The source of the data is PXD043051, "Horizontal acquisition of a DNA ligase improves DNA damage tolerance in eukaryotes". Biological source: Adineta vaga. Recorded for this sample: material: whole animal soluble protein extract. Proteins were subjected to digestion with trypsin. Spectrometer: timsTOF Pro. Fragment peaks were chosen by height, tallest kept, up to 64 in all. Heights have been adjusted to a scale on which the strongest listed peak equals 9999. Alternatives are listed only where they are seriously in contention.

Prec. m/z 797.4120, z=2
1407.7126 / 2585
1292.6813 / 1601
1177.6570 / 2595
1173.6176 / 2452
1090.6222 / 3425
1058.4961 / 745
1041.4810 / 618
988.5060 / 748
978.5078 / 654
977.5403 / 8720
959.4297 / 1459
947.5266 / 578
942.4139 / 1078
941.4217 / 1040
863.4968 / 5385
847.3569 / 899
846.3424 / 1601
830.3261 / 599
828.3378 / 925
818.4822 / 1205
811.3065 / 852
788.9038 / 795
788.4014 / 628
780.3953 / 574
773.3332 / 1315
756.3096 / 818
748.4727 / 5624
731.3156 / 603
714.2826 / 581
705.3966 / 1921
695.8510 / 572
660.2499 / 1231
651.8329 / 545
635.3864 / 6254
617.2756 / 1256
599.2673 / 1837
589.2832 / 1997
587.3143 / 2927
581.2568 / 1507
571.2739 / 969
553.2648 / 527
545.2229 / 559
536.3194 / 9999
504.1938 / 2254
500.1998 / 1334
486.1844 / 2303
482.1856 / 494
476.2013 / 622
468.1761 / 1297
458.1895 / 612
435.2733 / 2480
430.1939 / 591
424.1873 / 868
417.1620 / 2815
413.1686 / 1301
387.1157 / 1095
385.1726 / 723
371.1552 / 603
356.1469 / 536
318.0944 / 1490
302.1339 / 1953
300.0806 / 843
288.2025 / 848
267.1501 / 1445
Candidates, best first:
  SVDDSLNDLVTFIR	99%
Mods: none
Precursor error: +3.0 ppm
Bond coverage: 11 of 13
Observed mass: 1592.809 Da
Order taken from the database: S1-V2, I13-R14
Peak labels: 288.2025 -> y2; 300.0806 -> DDS-H2O internal; 302.1339 -> b3; 318.0944 -> DDS internal; 417.1620 -> b4; 430.1939 -> DSLN internal; 435.2733 -> y3; 476.2013 -> a5; 486.1844 -> b5-H2O; 504.1938 -> b5; 536.3194 -> y4; 589.2832 -> a6; 599.2673 -> b6-H2O; 617.2756 -> b6; 635.3864 -> y5; 695.8510 -> y12-NH3++; 731.3156 -> b7; 748.4727 -> y6; 788.4014 -> prec-H2O++; 788.9038 -> prec-NH3++; 828.3378 -> b8-H2O; 846.3424 -> b8; 863.4968 -> y7; 941.4217 -> b9-H2O; 942.4139 -> b9-NH3; 959.4297 -> b9; 977.5403 -> y8; 1041.4810 -> b10-NH3; 1058.4961 -> b10; 1090.6222 -> y9; 1177.6570 -> y10; 1292.6813 -> y11; 1407.7126 -> y12